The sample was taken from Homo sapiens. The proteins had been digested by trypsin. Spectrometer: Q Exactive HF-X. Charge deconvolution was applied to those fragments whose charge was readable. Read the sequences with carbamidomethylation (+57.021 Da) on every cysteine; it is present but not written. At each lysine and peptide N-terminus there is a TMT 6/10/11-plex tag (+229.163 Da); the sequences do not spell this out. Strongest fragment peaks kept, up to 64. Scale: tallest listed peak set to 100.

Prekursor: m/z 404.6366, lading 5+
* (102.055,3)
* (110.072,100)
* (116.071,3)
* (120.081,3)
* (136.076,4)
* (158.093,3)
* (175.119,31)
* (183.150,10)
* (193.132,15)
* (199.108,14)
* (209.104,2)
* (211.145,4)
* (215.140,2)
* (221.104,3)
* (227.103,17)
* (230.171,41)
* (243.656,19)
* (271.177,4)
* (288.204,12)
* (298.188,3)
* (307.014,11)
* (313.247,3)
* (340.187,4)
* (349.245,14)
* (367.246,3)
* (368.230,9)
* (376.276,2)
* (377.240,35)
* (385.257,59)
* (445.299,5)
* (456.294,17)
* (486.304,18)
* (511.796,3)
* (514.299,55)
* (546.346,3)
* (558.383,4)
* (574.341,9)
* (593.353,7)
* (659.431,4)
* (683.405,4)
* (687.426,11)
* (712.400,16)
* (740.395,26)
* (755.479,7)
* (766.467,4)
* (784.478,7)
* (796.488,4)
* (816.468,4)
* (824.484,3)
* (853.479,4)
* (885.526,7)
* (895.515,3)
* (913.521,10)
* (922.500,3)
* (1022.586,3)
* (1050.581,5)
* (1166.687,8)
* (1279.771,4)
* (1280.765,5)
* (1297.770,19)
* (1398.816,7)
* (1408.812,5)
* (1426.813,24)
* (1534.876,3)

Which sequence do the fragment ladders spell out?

Precursor at m/z 404.6366 and 5+, hence neutral mass 2018.147 Da.

From a start of water plus a proton (19.018), the y ions read from the C-terminal end:
y1 175.119: +156.101 = R
y2 288.204: +113.085 = L/I
y3 385.257: +97.053 = P
y4 456.294: +71.037 = A
y5 593.353: +137.059 = H
y ion 1166.687: +573.334 = an unresolved gap
y ion 1279.771: +113.084 = L/I
y ion 1408.812: +129.041 = E
Subtracting the last y ion from MH+: 610.34 = an unresolved gap

b ions in order from the N-terminus, measured from a proton (1.007):
b1 377.240: +376.233 = F with the terminal +229.16
b2 514.299: +137.059 = H
b4 740.395: +226.096 = a gap, perhaps E + P
b5 853.479: +113.084 = L/I
b7 1297.770: +444.291 = a gap, perhaps K(+229.16) + S
b8 1426.813: +129.043 = E

From b 514.299, y 1408.812 and the neutral mass: 97.05 = P

These steps get as far as FHPEL{444.291}EHAPLR, leaving the gaps open. Each L may be isoleucine.

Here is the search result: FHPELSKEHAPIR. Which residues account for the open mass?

- SK(+229.16): calculated 444.290, observed 444.291
Its calculated mass is 2018.147 Da, and the precursor gives 2018.147.

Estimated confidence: 0.99
Peak labels: 110.072 = imm H | 385.257 = y3 | 514.299 = b2 | 230.171 = cleaved tag | 377.240 = b1 | 175.119 = y1 | 740.395 = b4 | 1426.813 = b8 | 1297.770 = b7 | 486.304 = a2 | 456.294 = y4 | 227.103 = int. PE | 712.400 = a4 | 193.132 = y3^2 | 349.245 = a1 | 199.108 = int. PE-CO | 288.204 = y2 | 687.426 = int. ELSK | 913.521 = int. PELSKE | 183.150 = int. PI-CO | 368.230 = y3-NH3 | 574.341 = int. SKE | 1166.687 = y8 | 784.478 = int. PELSK | 593.353 = y5 | 1398.816 = a8 | 1408.812 = y10 | 1280.765 = y9 M+1 | 445.299 = int. SK | 211.145 = int. PI | 271.177 = y2-NH3 | 1279.771 = y9 | 340.187 = int. PEL | 853.479 = b5 | 558.383 = int. LSK | 158.093 = y1-NH3 | 102.055 = imm E | 120.081 = imm F | 922.500 = b6-H2O | 367.246 = y3-H2O | 209.104 = int. HA